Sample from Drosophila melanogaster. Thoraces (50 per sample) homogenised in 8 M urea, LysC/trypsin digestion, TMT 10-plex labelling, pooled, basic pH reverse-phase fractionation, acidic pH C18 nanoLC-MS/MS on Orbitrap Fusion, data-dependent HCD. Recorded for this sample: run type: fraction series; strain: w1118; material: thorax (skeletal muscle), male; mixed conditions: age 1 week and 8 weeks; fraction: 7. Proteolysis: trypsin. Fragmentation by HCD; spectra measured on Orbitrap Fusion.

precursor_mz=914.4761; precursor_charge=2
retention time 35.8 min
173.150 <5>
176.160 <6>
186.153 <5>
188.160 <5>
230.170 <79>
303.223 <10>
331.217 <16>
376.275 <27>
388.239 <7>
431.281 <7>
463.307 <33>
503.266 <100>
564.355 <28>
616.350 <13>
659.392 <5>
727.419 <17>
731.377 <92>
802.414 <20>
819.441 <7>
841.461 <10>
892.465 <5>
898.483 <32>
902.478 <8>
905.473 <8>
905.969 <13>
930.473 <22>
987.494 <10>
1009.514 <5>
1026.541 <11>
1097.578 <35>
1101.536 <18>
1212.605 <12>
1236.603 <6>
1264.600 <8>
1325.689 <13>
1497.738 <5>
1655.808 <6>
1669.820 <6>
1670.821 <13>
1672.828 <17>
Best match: (tmt)-TGDIDAQGNYTSK(tmt)
Estimated confidence: 99%
Mods: a TMT 6/10/11-plex tag on the N-terminus and a TMT 6/10/11-plex tag on K13; Elemental formula: C72[13C]8H128N18[15N]2O28; Calculated mass: 1826.9416 Da; Share of listed intensity explained: 88%; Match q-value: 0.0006; Species: Drosophila melanogaster; Neutral mass: 1826.938 Da
Matched peaks:
y1: 376.28
y2: 463.31
y3: 564.36
y4: 727.42
y5: 841.46
y6: 898.48
y7: 1026.54
y8: 1097.58
y9: 1212.61
y10: 1325.69
y12: 1497.74
b1: 331.22
b2: 388.24
b3: 503.27
b4: 616.35
b5: 731.38
b6: 802.41
b7: 930.47
b8: 987.49
b9: 1101.54
b10: 1264.60
y7-NH3: 1009.51
a1: 303.22
a7: 902.48
a10: 1236.60
prec-H2O^2+: 905.47
prec-NH3^2+: 905.97
intact tag: 230.17